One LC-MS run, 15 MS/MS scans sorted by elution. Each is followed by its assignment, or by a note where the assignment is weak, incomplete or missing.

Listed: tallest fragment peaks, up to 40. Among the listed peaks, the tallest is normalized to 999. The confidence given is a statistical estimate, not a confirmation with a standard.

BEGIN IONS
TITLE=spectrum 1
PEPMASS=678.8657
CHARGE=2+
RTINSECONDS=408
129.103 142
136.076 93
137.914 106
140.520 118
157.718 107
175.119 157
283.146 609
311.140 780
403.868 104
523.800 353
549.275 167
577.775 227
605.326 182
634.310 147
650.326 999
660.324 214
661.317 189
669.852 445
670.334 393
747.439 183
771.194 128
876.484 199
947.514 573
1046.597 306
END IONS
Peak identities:
y7 747.439
y8 +E 876.484
y9 +A 947.514
y10 +V 1046.597
y10++ 523.800
y11++ +Y 605.326
b2 +FY 311.140
y1-H2O 129.103
a2 283.146
precursor-H2O++ 669.852
imm Y 136.076
Interpretation: FYVAEGKKSEAK
Assignment confidence: probable, 90%
Close rivals: none close
PTMs: none; Calculated mass: 1355.7085 Da; Precursor mass error: +6.1 ppm; Protein's organism: Acididesulfobacillus acetoxydans; Measured neutral mass: 1355.717 Da

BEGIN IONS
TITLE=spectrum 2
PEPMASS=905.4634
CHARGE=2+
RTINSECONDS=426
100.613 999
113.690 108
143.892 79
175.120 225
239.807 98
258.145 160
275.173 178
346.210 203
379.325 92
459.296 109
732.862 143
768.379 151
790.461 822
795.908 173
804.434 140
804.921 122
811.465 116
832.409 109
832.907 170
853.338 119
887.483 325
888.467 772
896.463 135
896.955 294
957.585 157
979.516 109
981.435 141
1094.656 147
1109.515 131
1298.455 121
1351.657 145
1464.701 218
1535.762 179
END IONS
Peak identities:
y2 +QK 275.173
y3 +A 346.210
y4 +L 459.296
y8 957.585
y9 +H 1094.656
y13++ 804.434
b7 853.338
b8 +K 981.435
b9 +Q 1109.515
b12 +LEL 1464.701
b12++ 732.862
b13 +A 1535.762
b13++ 768.379
b14++ +Q 832.409
y2-NH3 258.145
y7-H2O 811.465
y13-NH3++ 795.908
precursor-H2O++ 896.463
precursor-NH3++ 896.955
b14++ M+1 832.907
Interpretation: SDQQEQHKQLELAQK
Assignment confidence: secure, 99%
Close rivals: none close
PTMs: none; Calculated mass: 1808.9017 Da; Precursor mass error: +5.8 ppm; Protein's organism: Acididesulfobacillus acetoxydans; Measured neutral mass: 1808.912 Da

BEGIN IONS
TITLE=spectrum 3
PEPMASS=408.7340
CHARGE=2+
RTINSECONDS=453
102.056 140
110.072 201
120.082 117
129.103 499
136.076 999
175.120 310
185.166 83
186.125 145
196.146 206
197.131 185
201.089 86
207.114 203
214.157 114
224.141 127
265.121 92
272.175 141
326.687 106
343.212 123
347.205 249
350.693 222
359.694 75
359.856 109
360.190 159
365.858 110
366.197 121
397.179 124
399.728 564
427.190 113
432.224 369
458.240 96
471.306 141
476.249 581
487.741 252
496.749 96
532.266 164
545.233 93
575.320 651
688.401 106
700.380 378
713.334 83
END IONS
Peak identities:
y1 +R 175.120
y3 +TA 347.205
y4 +E 476.249
y5 +V 575.320
y6 +L 688.401
y4-H2O 458.240
b2-H2O 224.141
a2 214.157
precursor-H2O++ 399.728
imm E 102.056
Interpretation: QLVETAR
Assignment confidence: secure, 99%
Close rivals: none close
PTMs: none; Calculated mass: 815.4501 Da; Precursor mass error: +4.1 ppm; Protein's organism: Acididesulfobacillus acetoxydans; Measured neutral mass: 815.453 Da

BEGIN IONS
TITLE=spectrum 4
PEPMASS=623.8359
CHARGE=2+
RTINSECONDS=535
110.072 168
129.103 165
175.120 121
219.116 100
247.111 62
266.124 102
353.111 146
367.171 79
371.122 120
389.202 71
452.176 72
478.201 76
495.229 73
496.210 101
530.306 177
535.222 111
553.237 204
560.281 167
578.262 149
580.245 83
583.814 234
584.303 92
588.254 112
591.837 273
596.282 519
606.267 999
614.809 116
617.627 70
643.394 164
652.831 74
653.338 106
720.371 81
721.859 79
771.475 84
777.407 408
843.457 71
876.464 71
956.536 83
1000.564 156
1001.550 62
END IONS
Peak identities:
y1 +R 175.120
y5 530.306
y6 +L 643.394
y7 +K 771.475
y9 +ND 1000.564
b2 +M[+15.9949]V 247.111
a2 219.116
precursor-CH4SO++ 591.837
Interpretation: M[+15.9949]VNDKLAAVNR
Assignment confidence: probable, 90%
Close rivals: none close
PTMs: oxidation on M1; Calculated mass: 1245.6500 Da; Precursor mass error: +5.8 ppm; Protein's organism: Acididesulfobacillus acetoxydans; Measured neutral mass: 1245.657 Da

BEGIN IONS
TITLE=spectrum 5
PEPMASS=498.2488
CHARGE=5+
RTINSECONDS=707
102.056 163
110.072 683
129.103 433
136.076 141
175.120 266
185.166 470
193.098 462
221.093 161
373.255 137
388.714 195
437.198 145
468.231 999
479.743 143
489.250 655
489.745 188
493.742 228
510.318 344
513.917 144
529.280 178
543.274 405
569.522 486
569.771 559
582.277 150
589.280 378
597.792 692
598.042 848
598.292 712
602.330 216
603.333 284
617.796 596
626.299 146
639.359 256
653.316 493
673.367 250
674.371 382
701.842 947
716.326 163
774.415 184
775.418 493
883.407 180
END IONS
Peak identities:
y1 +R 175.120
y3 +VV 373.255
y4 +H 510.318
y5 +E 639.359
y6++ +H 388.714
y9++ +EEE 582.277
y10++ +A 617.796
y11++ +A 653.316
y12++ +P 701.842
y12+++ 468.231
y13+++ +H 513.917
y15+++ +PE 589.280
y18+++ +DHE 716.326
b9++ 543.274
a2 185.166
imm E 102.056
imm H 110.072
Interpretation: VLKDHEPEHPAAEEEHEHVVR
Assignment confidence: secure, 99%
Close rivals: none close
PTMs: none; Calculated mass: 2486.1938 Da; Precursor mass error: +5.5 ppm; Protein's organism: Acididesulfobacillus acetoxydans; Measured neutral mass: 2486.208 Da

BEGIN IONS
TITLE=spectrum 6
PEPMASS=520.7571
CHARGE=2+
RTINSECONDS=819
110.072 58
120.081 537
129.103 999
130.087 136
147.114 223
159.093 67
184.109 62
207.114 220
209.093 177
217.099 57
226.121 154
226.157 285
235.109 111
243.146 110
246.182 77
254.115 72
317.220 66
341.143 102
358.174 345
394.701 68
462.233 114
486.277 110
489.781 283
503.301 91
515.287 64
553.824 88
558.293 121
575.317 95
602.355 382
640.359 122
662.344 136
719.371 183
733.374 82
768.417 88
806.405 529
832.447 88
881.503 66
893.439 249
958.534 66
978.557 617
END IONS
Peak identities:
y4 462.233
y5 +L 575.317
y6 +S 662.344
y7 +G 719.371
y8 +S 806.405
y9 +S 893.439
b2 +FS 235.109
y5-NH3 558.293
y8-H2O++ 394.701
b2-H2O 217.099
a2 207.114
imm F 120.081
Interpretation: FSSGSLTEGR
Assignment confidence: secure, 99%
Close rivals: none close
PTMs: none; Calculated mass: 1039.4934 Da; Precursor mass error: +6.0 ppm; Protein's organism: Acididesulfobacillus acetoxydans; Measured neutral mass: 1039.500 Da
Another precursor seems to contribute: NKDPKPLQHWAVK, 3+, precursor 520.96. Ions: y1 147.114, b2 243.146, y2 246.182, y3 317.220, b3 358.174, y4 503.301, y5 640.359, y6 768.417, y7 881.503, y8 978.557

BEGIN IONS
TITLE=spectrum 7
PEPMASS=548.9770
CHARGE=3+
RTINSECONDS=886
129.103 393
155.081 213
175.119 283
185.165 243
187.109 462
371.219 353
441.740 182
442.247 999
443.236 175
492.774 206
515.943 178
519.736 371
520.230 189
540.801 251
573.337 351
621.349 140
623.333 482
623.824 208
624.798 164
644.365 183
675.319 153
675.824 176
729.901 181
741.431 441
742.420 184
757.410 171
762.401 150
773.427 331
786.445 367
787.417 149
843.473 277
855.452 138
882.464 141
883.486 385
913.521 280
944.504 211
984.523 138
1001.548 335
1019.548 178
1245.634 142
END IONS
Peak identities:
y1 +R 175.119
y7 741.431
y7++ 371.219
y13++ 729.901
y14++ +S 773.427
b2 +VS 187.109
b9 1001.548
b9-NH3 984.523
Interpretation: VSAFKEKNPGADIIR
Assignment confidence: probable, 90%
Close rivals: none close
PTMs: none; Calculated mass: 1643.8995 Da; Precursor mass error: +5.9 ppm; Protein's organism: Acididesulfobacillus acetoxydans; Measured neutral mass: 1643.909 Da

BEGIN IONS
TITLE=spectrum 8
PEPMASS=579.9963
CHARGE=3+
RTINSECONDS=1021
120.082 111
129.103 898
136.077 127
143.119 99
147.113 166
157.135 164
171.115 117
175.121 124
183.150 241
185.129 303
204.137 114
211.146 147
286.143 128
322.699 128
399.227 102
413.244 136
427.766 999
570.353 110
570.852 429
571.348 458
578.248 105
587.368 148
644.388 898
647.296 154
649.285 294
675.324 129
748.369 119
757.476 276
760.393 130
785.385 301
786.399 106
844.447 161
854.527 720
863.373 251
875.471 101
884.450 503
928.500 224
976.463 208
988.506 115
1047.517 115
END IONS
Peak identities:
y1 +R 175.121
y6 587.368
y7 +G 644.388
y7++ 322.699
y8 +L 757.476
y9 +P 854.527
y9++ 427.766
b8 785.385
b9 +V 884.450
internal LA-CO 157.135
internal PL-CO 183.150
internal LA 185.129
internal PL 211.146
Interpretation: DKGQLADGVPLGGGGKLR
Assignment confidence: probable, 90%
Close rivals: none close
PTMs: none; Calculated mass: 1736.9533 Da; Precursor mass error: +7.9 ppm; Protein's organism: Acididesulfobacillus acetoxydans; Measured neutral mass: 1736.967 Da
Another precursor seems to contribute: VADLIDANAEK, 2+, precursor 579.81. Ions: y1 147.113, b2 171.115, b3 286.143, b4 399.227, y7 760.393, y9 988.506

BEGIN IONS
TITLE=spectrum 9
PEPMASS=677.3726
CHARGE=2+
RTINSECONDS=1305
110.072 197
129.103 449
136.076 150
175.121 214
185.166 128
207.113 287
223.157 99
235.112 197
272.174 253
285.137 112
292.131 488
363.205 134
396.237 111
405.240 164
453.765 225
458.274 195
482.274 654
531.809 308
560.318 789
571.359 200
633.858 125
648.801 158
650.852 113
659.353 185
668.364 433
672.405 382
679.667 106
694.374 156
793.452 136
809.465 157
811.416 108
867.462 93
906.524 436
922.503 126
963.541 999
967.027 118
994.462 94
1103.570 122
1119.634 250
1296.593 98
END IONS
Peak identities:
y1 +R 175.121
y2 +P 272.174
y4 +SV 458.274
y5 +L 571.359
y6 +T 672.405
y7 +H 809.465
y7++ 405.240
y8 +P 906.524
y8++ 453.765
y9 +G 963.541
y9++ 482.274
y10++ +V 531.809
y11 +G 1119.634
y11++ 560.318
y12++ +F 633.858
b2 +SF 235.112
b3 +G 292.131
y7-H2O++ 396.237
a2 207.113
precursor-H2O++ 668.364
imm H 110.072
Interpretation: SFGVGPHTLSVPR
Assignment confidence: secure, 99%
Close rivals: none close
PTMs: none; Calculated mass: 1352.7201 Da; Precursor mass error: +7.8 ppm; Protein's organism: Acididesulfobacillus acetoxydans; Measured neutral mass: 1352.731 Da

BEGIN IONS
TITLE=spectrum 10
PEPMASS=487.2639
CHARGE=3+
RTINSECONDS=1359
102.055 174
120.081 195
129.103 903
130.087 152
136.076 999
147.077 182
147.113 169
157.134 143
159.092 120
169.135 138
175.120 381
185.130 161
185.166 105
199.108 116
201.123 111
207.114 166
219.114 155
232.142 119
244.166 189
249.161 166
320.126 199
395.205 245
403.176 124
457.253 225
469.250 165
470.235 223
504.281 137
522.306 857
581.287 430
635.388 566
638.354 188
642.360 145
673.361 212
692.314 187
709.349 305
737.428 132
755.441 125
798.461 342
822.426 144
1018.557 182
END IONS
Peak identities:
y1 +R 175.120
y2 +G 232.142
y3 +Y 395.205
y4 +W 581.287
y5 +Q 709.349
y6 +I 822.426
y8 +PV 1018.557
b2 +TP 199.108
b6 638.354
y5-NH3 692.314
imm Y 136.076
imm W 159.092
Interpretation: TPDKPVIQWYGR
Assignment confidence: secure, 99%
Close rivals: none close
PTMs: none; Calculated mass: 1458.7619 Da; Precursor mass error: +5.4 ppm; Protein's organism: Acididesulfobacillus acetoxydans; Measured neutral mass: 1458.770 Da

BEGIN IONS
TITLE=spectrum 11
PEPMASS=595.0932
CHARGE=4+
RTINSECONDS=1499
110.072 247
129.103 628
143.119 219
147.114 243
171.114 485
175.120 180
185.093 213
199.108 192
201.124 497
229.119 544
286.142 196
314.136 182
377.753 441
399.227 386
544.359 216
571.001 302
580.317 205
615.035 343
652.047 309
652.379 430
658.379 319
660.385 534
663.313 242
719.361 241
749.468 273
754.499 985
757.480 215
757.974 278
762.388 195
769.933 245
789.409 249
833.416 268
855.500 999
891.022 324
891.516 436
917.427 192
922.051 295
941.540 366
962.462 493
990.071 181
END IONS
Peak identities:
y1 +R 175.120
y4 +QKL 544.359
y6 +PL 754.499
y6++ 377.753
y13++ 749.468
y15++ +PD 855.500
y16++ +A 891.022
y17++ +T 941.540
y18++ +P 990.071
y18+++ 660.385
b2 +LG 171.114
b4 +LD 399.227
a2 143.119
internal PT 199.108
internal TV 201.124
internal LD 229.119
internal GLD 286.142
internal DPT 314.136
imm H 110.072
y16++ M+1 891.516
Interpretation: LGLDPTAPDVHLGHTVPLQKLR
Assignment confidence: probable, 90%
Close rivals: none close
PTMs: none; Calculated mass: 2376.3278 Da; Precursor mass error: +6.7 ppm; Protein's organism: Acididesulfobacillus acetoxydans; Measured neutral mass: 2376.344 Da

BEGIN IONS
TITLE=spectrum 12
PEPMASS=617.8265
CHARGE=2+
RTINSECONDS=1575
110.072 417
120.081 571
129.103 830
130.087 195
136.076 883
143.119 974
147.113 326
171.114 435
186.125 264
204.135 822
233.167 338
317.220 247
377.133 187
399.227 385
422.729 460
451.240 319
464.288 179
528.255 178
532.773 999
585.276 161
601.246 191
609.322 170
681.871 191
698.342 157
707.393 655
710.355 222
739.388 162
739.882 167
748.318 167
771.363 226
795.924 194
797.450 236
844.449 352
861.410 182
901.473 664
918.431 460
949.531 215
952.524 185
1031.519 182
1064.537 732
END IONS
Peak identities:
y1 +K 147.113
y2 +G 204.135
y3 +L 317.220
y4 +F 464.288
y6 +GW 707.393
y7 +H 844.449
y7++ 422.729
y8 +G 901.473
y8++ 451.240
y9 +Y 1064.537
y9++ 532.773
b2 +AV 171.114
b5 +YGH 528.255
b6 +G 585.276
b7 +W 771.363
b8 +F 918.431
b9 +L 1031.519
y1-H2O 129.103
y1-NH3 130.087
y2-H2O 186.125
a2 143.119
imm H 110.072
imm F 120.081
imm Y 136.076
Interpretation: AVYGHGWFLGK
Assignment confidence: secure, 99%
Close rivals: none close
PTMs: none; Calculated mass: 1233.6295 Da; Precursor mass error: +7.3 ppm; Protein's organism: Acididesulfobacillus acetoxydans; Measured neutral mass: 1233.638 Da

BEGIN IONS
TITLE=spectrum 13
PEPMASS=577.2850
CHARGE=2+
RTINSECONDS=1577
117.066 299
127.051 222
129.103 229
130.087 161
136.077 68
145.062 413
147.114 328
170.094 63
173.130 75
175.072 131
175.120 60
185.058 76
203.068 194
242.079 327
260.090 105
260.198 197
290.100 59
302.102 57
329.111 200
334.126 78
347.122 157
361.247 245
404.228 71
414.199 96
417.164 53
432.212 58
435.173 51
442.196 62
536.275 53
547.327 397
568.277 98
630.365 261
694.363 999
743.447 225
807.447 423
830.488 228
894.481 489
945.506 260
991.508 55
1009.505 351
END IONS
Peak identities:
y1 +K 147.114
y2 +L 260.198
y3 +T 361.247
y4 +W 547.327
y5 +M[+15.9949] 694.363
y6 +I 807.447
y6++ 404.228
y7 +S 894.481
y8 +D 1009.505
b2 +GS 145.062
b3 +D 260.090
b4 +S 347.122
y1-H2O 129.103
y1-NH3 130.087
y5-CH4SO 630.365
y6-CH4SO 743.447
y7-CH4SO 830.488
y8-CH4SO 945.506
b2-H2O 127.051
b3-H2O 242.079
b4-H2O 329.111
b5-H2O 442.196
a2 117.066
precursor-H2O++ 568.277
internal SD-CO 175.072
internal SD-H2O 185.058
internal SD 203.068
internal SDS 290.100
internal M[+15.9949]W 334.126
internal M[+15.9949]WT-H2O 417.164
internal M[+15.9949]WT 435.173
Interpretation: GSDSIM[+15.9949]WTLK
Assignment confidence: secure, 99%
Close rivals: none close
PTMs: oxidation on M6; Calculated mass: 1152.5485 Da; Precursor mass error: +6.0 ppm; Protein's organism: Acididesulfobacillus acetoxydans; Measured neutral mass: 1152.555 Da

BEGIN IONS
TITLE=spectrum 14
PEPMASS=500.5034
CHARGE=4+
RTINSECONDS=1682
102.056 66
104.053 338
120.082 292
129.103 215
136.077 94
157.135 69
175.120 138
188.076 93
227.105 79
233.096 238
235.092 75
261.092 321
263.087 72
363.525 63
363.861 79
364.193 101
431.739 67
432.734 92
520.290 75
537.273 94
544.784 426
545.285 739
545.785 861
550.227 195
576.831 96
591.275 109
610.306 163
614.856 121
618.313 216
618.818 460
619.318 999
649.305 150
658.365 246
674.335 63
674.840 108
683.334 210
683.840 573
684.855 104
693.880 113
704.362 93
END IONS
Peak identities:
y1 +R 175.120
y5 591.275
y6 +L 704.362
y10++ 619.318
b4 550.227
b5 +V 649.305
y9-H2O++ 545.785
y10-H2O++ 610.306
imm E 102.056
imm F 120.082
imm Y 136.077
Interpretation: RYDDVLEFEKLSAEER
Assignment confidence: probable, 90%
Close rivals: none close
PTMs: none; Calculated mass: 1997.9694 Da; Precursor mass error: +7.5 ppm; Protein's organism: Acididesulfobacillus acetoxydans; Measured neutral mass: 1997.984 Da

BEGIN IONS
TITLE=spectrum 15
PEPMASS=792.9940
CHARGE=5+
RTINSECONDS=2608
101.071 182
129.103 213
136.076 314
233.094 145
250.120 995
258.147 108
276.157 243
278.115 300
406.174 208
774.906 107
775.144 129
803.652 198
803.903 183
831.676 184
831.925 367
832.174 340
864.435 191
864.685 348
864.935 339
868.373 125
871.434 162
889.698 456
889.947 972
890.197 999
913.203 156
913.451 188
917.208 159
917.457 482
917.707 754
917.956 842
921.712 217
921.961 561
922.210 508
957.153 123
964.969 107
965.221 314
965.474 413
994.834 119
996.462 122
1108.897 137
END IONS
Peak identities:
y2 +EK 276.157
y7 868.373
y8 +K 996.462
y23+++ 871.434
y27+++ 994.834
b2 +NY 278.115
b3 +Q 406.174
b26+++ 965.474
y1-H2O 129.103
y2-H2O 258.147
a2 250.120
imm Q 101.071
imm Y 136.076
Interpretation: NYQTMLDLNAGKGPVYMRTEEAIANLAKQYEGDEK
Assignment confidence: uncertain, 60%
Close rivals: none of these (uncertain, 40%)
Measured neutral mass: 3959.934 Da

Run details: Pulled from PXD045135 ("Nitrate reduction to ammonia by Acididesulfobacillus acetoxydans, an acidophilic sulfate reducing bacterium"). Origin (species): Acididesulfobacillus acetoxydans. Experimental condition: strain: DSM 29876; material: cells; medium: anoxic basal medium with glycerol and yeast extract; time: mid-exponential phase; treatment: sulfate as electron acceptor (20 mM sulfate). The digestion used trypsin. MS2 spectra: HCD, acquired on Orbitrap Exploris 480.